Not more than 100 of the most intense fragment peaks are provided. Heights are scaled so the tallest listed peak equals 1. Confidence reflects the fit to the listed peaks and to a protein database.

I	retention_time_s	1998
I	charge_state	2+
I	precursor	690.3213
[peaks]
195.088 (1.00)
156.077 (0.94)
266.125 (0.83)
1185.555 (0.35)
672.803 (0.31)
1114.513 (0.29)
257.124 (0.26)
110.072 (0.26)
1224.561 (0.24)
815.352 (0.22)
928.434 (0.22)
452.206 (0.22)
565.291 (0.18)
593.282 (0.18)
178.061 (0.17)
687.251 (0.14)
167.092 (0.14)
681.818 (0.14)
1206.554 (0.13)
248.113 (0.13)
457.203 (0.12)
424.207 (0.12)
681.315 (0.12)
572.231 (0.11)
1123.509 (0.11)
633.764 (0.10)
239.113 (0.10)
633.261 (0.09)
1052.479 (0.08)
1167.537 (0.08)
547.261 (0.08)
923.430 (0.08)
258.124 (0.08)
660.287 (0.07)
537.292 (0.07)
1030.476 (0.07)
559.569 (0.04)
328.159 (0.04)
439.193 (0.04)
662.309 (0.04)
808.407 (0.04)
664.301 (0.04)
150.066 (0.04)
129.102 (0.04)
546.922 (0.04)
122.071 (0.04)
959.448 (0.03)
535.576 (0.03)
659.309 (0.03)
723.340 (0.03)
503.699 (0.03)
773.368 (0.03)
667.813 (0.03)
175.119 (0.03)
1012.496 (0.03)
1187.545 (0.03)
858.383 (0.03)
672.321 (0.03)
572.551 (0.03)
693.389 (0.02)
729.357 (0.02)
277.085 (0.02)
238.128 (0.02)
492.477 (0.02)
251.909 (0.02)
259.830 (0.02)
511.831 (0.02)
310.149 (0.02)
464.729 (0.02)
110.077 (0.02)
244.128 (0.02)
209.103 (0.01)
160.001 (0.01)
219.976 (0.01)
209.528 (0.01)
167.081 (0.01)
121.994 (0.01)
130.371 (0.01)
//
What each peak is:
156.077 y1 +H
257.124 y2 +T
328.159 y3 +A
457.203 y4 +E
572.231 y5 +D
687.251 y6 +D
815.352 y7 +K
928.434 y8 +L
464.729 y8^2
1114.513 y9 +W
1185.555 y10 +A
593.282 y10^2
195.088 b2 +GH
266.125 b3 +A
452.206 b4 +W
565.291 b5 +L
693.389 b6 +K
808.407 b7 +D
923.430 b8 +D
1052.479 b9 +E
1123.509 b10 +A
1224.561 b11 +T
239.113 y2-18
310.149 y3-18
439.193 y4-18
1167.537 y10-18
248.113 b3-18
1206.554 b11-18
167.092 a2
238.128 a3
424.207 a4
537.292 a5
681.315 parent-18^2
681.818 parent-17^2
209.103 int. HA
244.128 int. KD
258.124 int. AW
110.072 imm(H)
Proposed peptide: GHAWLKDDEATH
Confidence in the match: secure, 99%
Modifications: none; Calculated monoisotopic mass: 1378.6266 Da; Precursor mass error: +1.1 ppm; Species: Homo sapiens; Observed mass: 1378.628 Da

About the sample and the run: The sample was sourced from Homo sapiens. Fragmentation technique: HCD.